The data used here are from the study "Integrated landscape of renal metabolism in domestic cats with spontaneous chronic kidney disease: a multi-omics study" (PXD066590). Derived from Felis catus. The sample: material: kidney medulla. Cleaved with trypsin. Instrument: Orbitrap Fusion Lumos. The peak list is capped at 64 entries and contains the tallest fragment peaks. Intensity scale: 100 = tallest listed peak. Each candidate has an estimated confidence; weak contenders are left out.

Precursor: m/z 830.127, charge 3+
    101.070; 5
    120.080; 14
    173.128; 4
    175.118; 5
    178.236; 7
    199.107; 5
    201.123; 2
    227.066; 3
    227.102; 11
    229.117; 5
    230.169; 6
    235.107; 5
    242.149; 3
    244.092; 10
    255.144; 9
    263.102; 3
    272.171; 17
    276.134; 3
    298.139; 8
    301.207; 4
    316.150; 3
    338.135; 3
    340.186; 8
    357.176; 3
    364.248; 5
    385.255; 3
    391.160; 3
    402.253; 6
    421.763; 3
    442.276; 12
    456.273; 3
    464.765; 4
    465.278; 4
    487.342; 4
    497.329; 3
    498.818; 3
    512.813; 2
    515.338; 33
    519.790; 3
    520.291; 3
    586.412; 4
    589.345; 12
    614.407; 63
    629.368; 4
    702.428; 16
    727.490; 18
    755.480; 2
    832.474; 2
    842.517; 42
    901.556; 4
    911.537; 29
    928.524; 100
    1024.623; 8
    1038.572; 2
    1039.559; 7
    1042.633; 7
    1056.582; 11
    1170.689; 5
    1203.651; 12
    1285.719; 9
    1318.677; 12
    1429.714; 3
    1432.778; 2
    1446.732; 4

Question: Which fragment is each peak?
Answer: 175.118 y1; 272.171 y2; 385.255 y3; 442.276 y4; 589.345 y5; 702.428 y6; 928.524 y8; 464.765 y8++; 1056.582 y9; 1203.651 y10; 1318.677 y11; 1446.732 y12; 301.207 b1; 402.253 b2; 515.338 b3; 614.407 b4; 727.490 b5; 842.517 b6; 1042.633 b8; 1170.689 b9; 1285.719 b10; 1432.778 b11; 255.144 y2-NH3; 1038.572 y9-H2O; 1039.559 y9-NH3; 519.790 y9-H2O++; 1429.714 y12-NH3; 497.329 b3-H2O; 911.537 b7-H2O; 1024.623 b8-H2O; 487.342 a3; 586.412 a4; 173.128 int(SL-CO); 199.107 int(PE-CO); 201.123 int(SL); 227.102 int(PE); 229.117 int(LD); 235.107 int(DF-CO); 242.149 int(LQ); 244.092 int(QD); 263.102 int(DF); 276.134 int(FQ); 298.139 int(LDS-H2O); 316.150 int(LDS); 340.186 int(PEL); 357.176 int(LQD); 391.160 int(QDF); 101.070 imm Q; 120.080 imm F; 230.169 intact tag; 520.291 y9-H2O++ M+1

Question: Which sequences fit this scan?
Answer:
- (+229.16)-ATLVLDSLQDFQPELFGLPR (almost certain)

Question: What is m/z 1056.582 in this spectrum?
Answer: m/z: 1056.582 | Ion: y9 | Description: the last 9 residues (QPELFGLPR), charge 1+

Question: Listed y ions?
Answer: y1, y2, y3, y4, y5, y6, y8, y9, y10, y11 and y12.

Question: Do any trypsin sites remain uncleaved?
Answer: No site was missed.